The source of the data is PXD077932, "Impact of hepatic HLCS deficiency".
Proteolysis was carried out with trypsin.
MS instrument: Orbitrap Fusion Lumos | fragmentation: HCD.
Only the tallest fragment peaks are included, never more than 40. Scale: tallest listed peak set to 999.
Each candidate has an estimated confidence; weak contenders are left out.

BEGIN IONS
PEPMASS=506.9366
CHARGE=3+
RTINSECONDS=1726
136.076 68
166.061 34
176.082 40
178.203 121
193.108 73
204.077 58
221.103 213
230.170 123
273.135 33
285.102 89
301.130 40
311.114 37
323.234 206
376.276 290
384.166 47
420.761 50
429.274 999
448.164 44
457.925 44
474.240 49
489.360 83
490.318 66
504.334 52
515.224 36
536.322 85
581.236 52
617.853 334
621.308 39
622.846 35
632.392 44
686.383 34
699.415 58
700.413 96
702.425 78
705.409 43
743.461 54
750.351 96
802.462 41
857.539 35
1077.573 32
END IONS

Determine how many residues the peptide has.
It has 10 residues.

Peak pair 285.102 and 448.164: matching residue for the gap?
A residue mass of 163.063, that of tyrosine (Y), matches the observed gap of 163.062.

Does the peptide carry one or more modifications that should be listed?
Yes. To report: oxidation on M1 and a TMT 6/10/11-plex tag on K10.

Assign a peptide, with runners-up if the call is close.
1. M(ox)HYVDPDRIK(tmt) (firm, 99%)

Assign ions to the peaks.
m/z 136.076: Imm-Y
m/z 221.103: b2-CH4SO
m/z 230.170: intact tag
m/z 273.135: HY-CO internal
m/z 285.102: b2
m/z 301.130: HY internal
m/z 323.234: y3++
m/z 376.276: y1
m/z 384.166: b3-CH4SO
m/z 420.761: y5-NH3++
m/z 429.274: y5++
m/z 448.164: b3
m/z 457.925: y9+++
m/z 489.360: y2
m/z 515.224: HYVD internal
m/z 536.322: y7++
m/z 617.853: y8++
m/z 686.383: y9++
m/z 743.461: y4-NH3
m/z 857.539: y5